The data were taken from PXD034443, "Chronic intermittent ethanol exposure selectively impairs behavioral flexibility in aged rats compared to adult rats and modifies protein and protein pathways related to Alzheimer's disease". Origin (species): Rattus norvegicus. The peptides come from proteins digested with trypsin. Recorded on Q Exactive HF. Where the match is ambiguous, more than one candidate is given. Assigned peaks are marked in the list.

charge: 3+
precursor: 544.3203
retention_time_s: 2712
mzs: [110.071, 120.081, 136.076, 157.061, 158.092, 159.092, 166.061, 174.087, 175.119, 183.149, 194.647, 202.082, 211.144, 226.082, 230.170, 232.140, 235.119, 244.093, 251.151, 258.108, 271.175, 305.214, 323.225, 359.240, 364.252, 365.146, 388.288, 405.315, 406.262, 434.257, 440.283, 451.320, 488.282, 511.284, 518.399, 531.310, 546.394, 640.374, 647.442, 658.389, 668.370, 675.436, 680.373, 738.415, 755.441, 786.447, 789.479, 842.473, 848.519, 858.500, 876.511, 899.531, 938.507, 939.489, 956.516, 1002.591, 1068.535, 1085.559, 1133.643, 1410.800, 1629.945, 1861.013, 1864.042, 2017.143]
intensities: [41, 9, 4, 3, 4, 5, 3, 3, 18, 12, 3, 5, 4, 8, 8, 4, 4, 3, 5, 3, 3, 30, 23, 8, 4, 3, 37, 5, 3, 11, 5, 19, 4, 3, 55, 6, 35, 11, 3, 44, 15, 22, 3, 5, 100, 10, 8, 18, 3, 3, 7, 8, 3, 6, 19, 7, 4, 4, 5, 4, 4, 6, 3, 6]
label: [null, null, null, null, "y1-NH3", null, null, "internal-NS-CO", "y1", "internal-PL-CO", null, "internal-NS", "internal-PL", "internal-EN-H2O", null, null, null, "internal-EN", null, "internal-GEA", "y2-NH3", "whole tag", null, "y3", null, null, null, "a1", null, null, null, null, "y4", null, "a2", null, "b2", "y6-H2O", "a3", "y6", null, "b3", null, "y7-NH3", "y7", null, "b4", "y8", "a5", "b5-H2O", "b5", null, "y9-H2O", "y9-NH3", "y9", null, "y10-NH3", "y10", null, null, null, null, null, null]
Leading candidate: K(tmtpro)LENSPLGEALR 0.75; alternatively (tmtpro)-KLENSPLGEALR 0.25
Taxon: Rattus norvegicus
Measured neutral mass: 1629.939 Da